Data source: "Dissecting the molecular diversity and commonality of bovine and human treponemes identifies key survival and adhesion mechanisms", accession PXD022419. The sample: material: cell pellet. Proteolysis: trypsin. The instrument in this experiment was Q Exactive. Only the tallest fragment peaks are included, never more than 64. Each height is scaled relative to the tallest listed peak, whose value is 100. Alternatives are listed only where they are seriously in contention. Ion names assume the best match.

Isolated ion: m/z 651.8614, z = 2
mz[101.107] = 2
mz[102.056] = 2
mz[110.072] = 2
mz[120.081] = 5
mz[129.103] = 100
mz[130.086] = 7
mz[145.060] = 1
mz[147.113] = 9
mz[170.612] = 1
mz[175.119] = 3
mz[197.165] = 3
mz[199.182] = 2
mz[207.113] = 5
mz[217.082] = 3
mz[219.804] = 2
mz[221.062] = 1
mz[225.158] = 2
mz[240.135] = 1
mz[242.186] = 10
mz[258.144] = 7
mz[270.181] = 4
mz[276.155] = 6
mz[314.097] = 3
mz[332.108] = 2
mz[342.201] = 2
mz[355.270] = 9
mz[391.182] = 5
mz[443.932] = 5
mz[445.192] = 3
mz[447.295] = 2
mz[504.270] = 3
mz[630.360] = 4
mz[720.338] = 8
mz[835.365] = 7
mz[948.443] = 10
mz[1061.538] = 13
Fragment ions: 147.113 is y1, 276.155 is y2, 391.182 is y3, 504.270 is y4, 720.338 is y6, 835.365 is y7, 948.443 is y8, 1061.538 is y9, 242.186 is b2, 355.270 is b3, 129.103 is y1-H2O, 130.086 is y1-NH3, 258.144 is y2-H2O, 225.158 is b2-NH3, 314.097 is internal DSE-H2O, 332.108 is internal DSE, 342.201 is internal IID, 445.192 is internal IDSE, 101.107 is imm. K, 102.056 is imm. E
Proposed peptide: LKIIDSEIDEK
Assignment confidence: confident, 99%
Modified residues: none
Molecular formula: C57H99N13O21
Mass error: +0.3 ppm
Share of listed intensity explained: 83%
Cleavages seen: 8 of 10
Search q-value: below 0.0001
Protein match: Phospho-sugar mutase (pgcA, A0A0B7H150)
Position in protein: 204-214
Observed mass: 1301.708 Da
Order not fixed by the main ion series: L1-K2, S6-E7